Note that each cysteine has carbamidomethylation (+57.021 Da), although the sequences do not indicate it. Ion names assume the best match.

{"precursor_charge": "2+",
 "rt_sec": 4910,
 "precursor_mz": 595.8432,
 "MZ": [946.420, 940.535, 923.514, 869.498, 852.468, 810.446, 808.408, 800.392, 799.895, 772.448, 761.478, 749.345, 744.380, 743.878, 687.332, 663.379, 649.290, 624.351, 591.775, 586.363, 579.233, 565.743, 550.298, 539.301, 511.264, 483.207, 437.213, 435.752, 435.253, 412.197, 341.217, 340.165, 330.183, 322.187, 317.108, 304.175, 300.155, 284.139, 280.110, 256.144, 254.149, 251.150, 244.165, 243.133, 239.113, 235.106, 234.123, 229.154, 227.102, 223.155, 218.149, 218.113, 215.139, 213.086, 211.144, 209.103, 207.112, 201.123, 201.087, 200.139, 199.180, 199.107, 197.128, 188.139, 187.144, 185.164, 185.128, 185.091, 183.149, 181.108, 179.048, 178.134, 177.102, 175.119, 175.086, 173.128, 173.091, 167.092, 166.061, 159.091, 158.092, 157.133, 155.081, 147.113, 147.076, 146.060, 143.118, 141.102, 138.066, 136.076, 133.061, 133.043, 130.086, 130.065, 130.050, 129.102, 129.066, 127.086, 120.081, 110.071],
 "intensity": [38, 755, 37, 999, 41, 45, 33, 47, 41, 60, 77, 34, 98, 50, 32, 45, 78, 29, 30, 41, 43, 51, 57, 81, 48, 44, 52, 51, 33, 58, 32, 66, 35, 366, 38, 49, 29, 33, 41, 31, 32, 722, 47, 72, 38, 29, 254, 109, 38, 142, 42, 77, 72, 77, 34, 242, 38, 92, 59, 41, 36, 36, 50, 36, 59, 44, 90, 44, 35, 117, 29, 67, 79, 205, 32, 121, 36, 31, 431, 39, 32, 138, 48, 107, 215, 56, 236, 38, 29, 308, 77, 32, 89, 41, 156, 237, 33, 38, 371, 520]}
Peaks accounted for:
imm(H) 110.071
y1-NH3 158.092
imm(W) 159.091
y1 175.119
a2 223.155
b2 251.150
b3-H2O 304.175
b3 322.187
int(QVL) 341.217
int(PWQ) 412.197
y7++ 435.253
int(PWQV) 511.264
y9++ 539.301
y5 586.363
int(PWQVL) 624.351
y6 772.448
y7-NH3 852.468
y7 869.498
y8-NH3 923.514
y8 940.535
What it could be:
* IHAPWQVLAR | confident, 99%
Modifications: none; Molecular formula: C56H87N17O12; Theoretical neutral mass: 1189.6720 Da; Precursor error: -0.1 ppm; Matched intensity: 41%; Cleavages seen: 6 of 9; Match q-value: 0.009; Protein: Anoctamin (ANO2, A0A3Q1MTB4); Residues: 190-199; Protein's organism: Bos taurus; Stretches of unproven order: Q6-A9

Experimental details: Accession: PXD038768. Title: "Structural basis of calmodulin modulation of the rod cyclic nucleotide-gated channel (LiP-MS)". The sample is from Bos taurus. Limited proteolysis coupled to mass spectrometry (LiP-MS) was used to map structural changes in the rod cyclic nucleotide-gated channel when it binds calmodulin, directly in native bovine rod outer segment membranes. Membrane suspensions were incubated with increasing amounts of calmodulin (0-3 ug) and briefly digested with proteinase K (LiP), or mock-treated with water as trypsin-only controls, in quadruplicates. Sample conditions: material: rod outer segment membranes. Proteins were proteolysed with trypsin. Acquired on Orbitrap Exploris 480 with HCD.